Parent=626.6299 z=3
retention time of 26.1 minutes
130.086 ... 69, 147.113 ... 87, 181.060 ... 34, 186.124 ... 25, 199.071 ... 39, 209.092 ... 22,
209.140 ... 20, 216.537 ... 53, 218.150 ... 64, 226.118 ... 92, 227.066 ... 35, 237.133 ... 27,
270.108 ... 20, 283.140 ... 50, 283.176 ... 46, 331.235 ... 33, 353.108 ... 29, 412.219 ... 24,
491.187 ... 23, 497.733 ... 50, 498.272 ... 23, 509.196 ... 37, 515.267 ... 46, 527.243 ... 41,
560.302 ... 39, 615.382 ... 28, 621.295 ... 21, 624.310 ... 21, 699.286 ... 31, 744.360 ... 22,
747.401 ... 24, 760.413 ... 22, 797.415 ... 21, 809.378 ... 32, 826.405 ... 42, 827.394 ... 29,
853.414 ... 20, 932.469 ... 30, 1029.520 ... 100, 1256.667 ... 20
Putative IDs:
1. FNEHIKDDRGEDFQK - 60%
2. something else - 40%
Observed mass: 1876.868 Da
Assigned peaks: 130.086: y(1)-NH3+ | 147.113: y(1)+ | 497.733: y(8)++ | 744.360: y(12)++

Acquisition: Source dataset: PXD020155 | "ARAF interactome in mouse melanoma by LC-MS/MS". This sample is of Mus musculus origin. Sample details: strain: NRAS-mutated mouse melanoma cells; material: cultured melanoma cells; medium: HAM F-12 with 10% fetal bovine serum; extract: anti-ARAF immunoprecipitation, on-bead tryptic digest. Digestion protease: trypsin. Spectra were recorded on Q Exactive HF-X using HCD fragmentation.